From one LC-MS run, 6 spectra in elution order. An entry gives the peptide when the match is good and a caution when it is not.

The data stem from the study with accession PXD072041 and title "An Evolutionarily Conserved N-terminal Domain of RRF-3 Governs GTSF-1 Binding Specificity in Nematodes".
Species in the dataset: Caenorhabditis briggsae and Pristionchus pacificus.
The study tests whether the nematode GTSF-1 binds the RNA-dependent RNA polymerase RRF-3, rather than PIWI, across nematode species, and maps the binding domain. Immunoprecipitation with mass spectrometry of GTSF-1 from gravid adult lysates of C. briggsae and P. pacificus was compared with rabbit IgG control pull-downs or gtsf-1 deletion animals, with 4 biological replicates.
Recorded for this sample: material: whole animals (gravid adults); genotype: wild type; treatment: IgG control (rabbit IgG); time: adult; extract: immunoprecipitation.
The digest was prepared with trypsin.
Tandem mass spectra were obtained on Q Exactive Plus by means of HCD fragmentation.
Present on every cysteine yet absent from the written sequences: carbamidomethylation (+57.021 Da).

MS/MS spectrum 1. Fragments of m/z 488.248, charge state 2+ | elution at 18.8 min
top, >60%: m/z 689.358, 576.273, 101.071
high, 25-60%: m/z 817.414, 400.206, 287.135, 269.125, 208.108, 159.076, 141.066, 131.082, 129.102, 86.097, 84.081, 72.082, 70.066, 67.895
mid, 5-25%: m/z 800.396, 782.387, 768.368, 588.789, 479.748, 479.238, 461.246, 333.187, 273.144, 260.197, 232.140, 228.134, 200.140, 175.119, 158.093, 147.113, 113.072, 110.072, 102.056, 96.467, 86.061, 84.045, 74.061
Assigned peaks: imm. Q 101.07, y5 576.27, y6 689.36, y7-H2O^2 400.21, b3-H2O 269.13, b2-H2O 141.07, a2 131.08, imm. L/I 86.10, b3 287.14, b2 159.08, y7 817.41, y4 461.25, y1 175.12, y3 333.19, prec-H2O^2 479.24, imm. Q-NH3 84.05, imm. T 74.06, y1-NH3 158.09, y7-NH3 800.40, y2 232.14
Suggested sequence: GTQIDQTGR - confident
Calculated monoisotopic mass: 974.4781 Da
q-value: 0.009
Protein: EGF-like domain-containing protein (WBGene00206082, A0A8R1ULF1)
Residues: 351-359
Neutral mass: 974.481 Da
Order not shown by the fragments: G1-T2

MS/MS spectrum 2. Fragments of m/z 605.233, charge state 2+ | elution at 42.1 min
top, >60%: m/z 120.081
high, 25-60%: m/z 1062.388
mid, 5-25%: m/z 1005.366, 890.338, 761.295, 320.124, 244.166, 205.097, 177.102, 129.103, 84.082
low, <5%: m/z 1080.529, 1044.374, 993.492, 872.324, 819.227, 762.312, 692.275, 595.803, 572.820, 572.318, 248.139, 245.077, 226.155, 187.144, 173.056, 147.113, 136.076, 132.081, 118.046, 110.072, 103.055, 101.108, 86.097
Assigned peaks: nothing assigned
Suggested sequence: no confident match
Neutral mass: 1208.451 Da

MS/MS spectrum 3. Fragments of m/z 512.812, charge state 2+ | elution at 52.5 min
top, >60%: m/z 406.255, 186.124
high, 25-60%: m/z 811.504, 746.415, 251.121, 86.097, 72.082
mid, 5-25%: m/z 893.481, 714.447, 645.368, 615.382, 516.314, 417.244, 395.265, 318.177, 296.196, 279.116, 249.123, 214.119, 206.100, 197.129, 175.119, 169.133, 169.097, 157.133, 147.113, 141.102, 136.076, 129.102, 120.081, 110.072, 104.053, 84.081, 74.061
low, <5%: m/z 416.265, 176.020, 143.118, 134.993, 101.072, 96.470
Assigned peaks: a2 186.12, y8^2 406.26, y8 811.50, imm. V 72.08, b2 214.12, y6 615.38, internal-VP-CO 169.13, y1-H2O 129.10, internal-VP 197.13, internal-VPV 296.20, internal-VPVV 395.27, y1 147.11, y4 417.24, imm. K-NH3 84.08, y7 714.45, y3 318.18, y5 516.31
Suggested sequence: NVPVVVVGNK - confident
Calculated monoisotopic mass: 1023.6077 Da
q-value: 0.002
Protein: Rheb-1 (WBGene00282717, A0A2A6BR52)
Residues: 145-154
Neutral mass: 1023.609 Da
Order not shown by the fragments: N1-V2, G8-N9

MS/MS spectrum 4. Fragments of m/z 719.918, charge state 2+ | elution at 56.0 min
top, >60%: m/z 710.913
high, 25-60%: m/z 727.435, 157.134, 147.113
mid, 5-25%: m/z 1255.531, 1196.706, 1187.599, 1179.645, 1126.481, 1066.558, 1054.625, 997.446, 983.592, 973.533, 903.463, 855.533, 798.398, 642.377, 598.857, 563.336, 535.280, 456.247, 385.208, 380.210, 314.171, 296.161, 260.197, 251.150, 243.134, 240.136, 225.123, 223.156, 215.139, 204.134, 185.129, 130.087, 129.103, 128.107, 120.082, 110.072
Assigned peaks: nothing assigned
Suggested sequence: none found
Neutral mass: 1437.821 Da

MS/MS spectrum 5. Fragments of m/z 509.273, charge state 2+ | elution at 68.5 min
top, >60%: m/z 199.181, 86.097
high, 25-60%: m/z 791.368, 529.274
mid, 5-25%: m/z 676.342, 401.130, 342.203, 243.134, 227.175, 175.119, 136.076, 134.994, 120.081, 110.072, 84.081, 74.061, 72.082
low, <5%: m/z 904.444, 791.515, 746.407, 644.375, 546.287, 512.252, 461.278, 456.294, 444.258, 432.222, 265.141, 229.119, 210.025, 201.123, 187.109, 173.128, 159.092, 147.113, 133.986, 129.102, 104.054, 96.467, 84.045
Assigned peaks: imm. L/I 86.10, a2 199.18, y7 791.37, y5 529.27, y6 676.34, b2 227.18, b3 342.20, imm. F 120.08, y1 175.12, internal-ID 229.12, imm. E-H2O 84.05, internal-ID-CO 201.12, y5-NH3 512.25, y5^2 265.14, y4 432.22
Suggested sequence: LIDFPGAER - fairly confident
Calculated monoisotopic mass: 1016.5291 Da
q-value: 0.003
Protein: Signal recognition particle receptor subunit beta (WBGene00097604, A0A2A6CG70)
Residues: 91-99
Neutral mass: 1016.531 Da
Order not shown by the fragments: G6-E8

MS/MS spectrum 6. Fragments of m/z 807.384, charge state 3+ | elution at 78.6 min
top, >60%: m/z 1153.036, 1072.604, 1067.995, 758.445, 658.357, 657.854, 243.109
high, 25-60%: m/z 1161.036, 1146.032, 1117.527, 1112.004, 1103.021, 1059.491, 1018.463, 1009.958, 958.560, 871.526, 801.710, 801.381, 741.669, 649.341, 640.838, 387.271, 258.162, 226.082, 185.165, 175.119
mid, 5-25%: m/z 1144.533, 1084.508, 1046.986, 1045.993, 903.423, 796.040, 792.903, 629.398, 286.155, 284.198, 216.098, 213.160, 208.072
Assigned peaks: nothing assigned
Suggested sequence: none found
Neutral mass: 2419.130 Da